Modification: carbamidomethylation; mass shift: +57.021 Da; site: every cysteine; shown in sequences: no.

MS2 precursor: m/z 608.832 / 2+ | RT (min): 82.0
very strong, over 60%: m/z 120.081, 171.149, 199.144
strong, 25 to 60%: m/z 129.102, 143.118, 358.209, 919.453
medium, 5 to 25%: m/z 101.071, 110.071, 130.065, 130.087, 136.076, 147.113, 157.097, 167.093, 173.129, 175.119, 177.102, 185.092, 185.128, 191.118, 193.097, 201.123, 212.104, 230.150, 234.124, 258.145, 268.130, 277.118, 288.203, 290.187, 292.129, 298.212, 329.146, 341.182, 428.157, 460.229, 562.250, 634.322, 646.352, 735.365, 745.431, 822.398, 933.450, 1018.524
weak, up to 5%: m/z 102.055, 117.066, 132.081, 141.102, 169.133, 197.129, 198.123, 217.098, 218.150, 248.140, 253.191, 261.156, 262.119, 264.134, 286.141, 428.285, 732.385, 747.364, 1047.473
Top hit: VVVPSTFEPNK
ID confidence: 0.99
Mods: none
Molecular formula: C56H89N13O17
Matched intensity: 59%
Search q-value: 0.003
Source protein: Calpain-1 catalytic subunit (CAPN1, P07384)
Location: 495-505
Protein's organism: Homo sapiens
Precursor neutral mass: 1215.649 Da
Termini: one end was not made by the enzyme
Stretches of unproven order: F7-E8
Peak identities: b2 = 199.144, a2 = 171.149, immonium F = 120.081, y8 = 919.453, y3 = 358.209, y1-H2O = 129.102, y8^2 = 460.229, y1 = 147.113, y7 = 822.398, y1-NH3 = 130.087, int PSTFE = 562.250, y9 = 1018.524, int PN = 212.104, int PS = 185.092, y6 = 735.365, y5 = 634.322, b3 = 298.212, y3-NH3 = 341.182, int PS-CO = 157.097, int PST-H2O = 268.130, int FE = 277.118, immonium E = 102.055, int VP-CO = 169.133, int PST = 286.141, int VP = 197.129, y2 = 261.156

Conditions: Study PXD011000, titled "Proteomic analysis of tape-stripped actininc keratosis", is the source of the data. The biological source of the sample is Homo sapiens. Experimental condition: material: skin stratum corneum (tape strip); clinical group: actinic keratosis lesion. Peptides were produced with trypsin as the protease. Which instrument and fragmentation? Q Exactive and HCD.